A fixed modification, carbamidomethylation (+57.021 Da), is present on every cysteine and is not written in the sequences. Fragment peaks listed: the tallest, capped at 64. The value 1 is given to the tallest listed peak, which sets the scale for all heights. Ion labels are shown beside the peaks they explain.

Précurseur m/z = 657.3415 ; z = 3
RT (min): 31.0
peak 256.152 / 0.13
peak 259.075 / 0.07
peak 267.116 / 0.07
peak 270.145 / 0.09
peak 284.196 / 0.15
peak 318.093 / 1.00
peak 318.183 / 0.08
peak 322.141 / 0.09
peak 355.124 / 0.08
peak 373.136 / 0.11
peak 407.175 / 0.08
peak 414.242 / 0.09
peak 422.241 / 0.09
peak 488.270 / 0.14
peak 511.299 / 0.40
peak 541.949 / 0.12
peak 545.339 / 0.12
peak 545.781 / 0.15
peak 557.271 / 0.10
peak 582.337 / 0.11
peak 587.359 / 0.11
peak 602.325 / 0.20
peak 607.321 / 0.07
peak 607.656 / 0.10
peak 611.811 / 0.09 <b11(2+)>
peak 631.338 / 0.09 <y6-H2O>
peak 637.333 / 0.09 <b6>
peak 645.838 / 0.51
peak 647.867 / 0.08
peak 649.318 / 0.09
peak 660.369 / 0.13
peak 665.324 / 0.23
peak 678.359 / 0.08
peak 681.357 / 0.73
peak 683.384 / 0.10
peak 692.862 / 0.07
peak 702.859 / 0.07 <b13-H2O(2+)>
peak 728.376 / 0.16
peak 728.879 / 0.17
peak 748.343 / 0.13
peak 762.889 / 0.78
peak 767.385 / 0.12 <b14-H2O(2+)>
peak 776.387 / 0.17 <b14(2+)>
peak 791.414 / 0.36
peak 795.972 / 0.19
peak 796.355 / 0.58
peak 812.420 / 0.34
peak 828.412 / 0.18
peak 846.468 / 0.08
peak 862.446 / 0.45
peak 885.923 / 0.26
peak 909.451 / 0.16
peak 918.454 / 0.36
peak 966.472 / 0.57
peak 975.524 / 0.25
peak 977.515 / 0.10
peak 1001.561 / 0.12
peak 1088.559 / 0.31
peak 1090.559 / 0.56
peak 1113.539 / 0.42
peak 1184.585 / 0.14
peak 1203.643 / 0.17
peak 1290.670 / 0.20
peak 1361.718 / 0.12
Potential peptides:
* SHGIELDNKEVVTELSSL - 0.45
* something unlisted - 0.55
Precursor neutral mass: 1969.003 Da

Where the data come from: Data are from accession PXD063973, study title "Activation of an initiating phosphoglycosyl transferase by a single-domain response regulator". The biological source of the sample is Myxococcus xanthus DK 1622. The study asks how the phosphorylated single-domain response regulator EpsW activates exopolysaccharide biosynthesis in Myxococcus xanthus. It compares whole-cell proteomes of an epsW deletion mutant and wild type, and uses MiniTurbo proximity labelling (mTurbo-EpsW versus an sfGFP-mTurbo control) in wild type, difE and difD difG mutant backgrounds to find EpsW interaction partners. The sample: strain: DK1622 background; material: cells. Proteins were proteolysed with trypsin. The mass spectrometer used was Orbitrap Exploris 480, with HCD as the fragmentation method.